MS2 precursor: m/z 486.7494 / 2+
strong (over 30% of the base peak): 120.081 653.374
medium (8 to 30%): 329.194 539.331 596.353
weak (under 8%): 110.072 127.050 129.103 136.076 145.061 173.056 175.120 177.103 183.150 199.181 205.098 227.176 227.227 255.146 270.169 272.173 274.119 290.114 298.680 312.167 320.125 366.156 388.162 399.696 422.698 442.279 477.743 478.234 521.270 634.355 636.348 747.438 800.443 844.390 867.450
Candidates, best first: {"DGFGGPLGPR": "99%"}
Modified residues: none
Formula: C43H65N13O13
Calculated mass: 971.4825 Da
Error: +1.8 ppm
Explained intensity: 84%
Cleavages seen: 8 of 9
Source protein: Far upstream element-binding protein 3 isoform X1 (fubp3, A0AC58JIU8)
Location: 333-342
Peak annotations: Imm-F (120.081), a_2 (145.061), b_2 (173.056), y_1 (175.120), int(GF-CO) (177.103), int(GF) (205.098), y_2-NH3 (255.146), y_5²⁺ (270.169), y_2 (272.173), y_6²⁺ (298.680), y_3-NH3 (312.167), b_3 (320.125), y_3 (329.194), y_4 (442.279), precursor-H2O²⁺ (477.743), precursor-NH3²⁺ (478.234), y_5 (539.331), y_6 (596.353), y_7-NH3 (636.348), y_7 (653.374), y_8 (800.443)

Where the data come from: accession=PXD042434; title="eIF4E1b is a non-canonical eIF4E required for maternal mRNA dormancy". This one is from Danio rerio. The protease used was trypsin. Fragmentation | HCD.